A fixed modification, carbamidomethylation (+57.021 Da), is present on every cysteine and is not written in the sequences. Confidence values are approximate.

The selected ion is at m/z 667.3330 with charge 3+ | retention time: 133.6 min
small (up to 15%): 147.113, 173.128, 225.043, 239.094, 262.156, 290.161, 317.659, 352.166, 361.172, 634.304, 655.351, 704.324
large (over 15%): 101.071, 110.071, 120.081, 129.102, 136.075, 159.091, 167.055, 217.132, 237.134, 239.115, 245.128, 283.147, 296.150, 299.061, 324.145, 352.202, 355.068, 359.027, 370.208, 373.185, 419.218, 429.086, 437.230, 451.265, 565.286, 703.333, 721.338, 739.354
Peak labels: 101.071 [imm(Q)], 110.071 [imm(H)], 120.081 [imm(F)], 136.075 [imm(Y)], 159.091 [imm(W)], 217.132 [internal-PF-CO], 237.134 [internal-VH], 239.115 [internal-HT], 245.128 [internal-PF], 283.147 [b4^2], 296.150 [a2], 317.659 [b5-H2O^2], 324.145 [b2], 361.172 [b6-H2O^2], 370.208 [y3], 373.185 [internal-PFQ], 419.218 [b3-H2O], 437.230 [b3], 451.265 [y4-H2O], 565.286 [b4], 634.304 [b5-H2O], 655.351 [y5], 721.338 [b6-H2O], 739.354 [b6]
Best candidate: HWLQSSPFQAYWVHTL (strong)
Chemical formula: C97H130N24O23; Error: +1.6 ppm; Neutral mass: 1998.977 Da

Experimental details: Digested with trypsin. MS instrument: Q Exactive | fragmentation: HCD.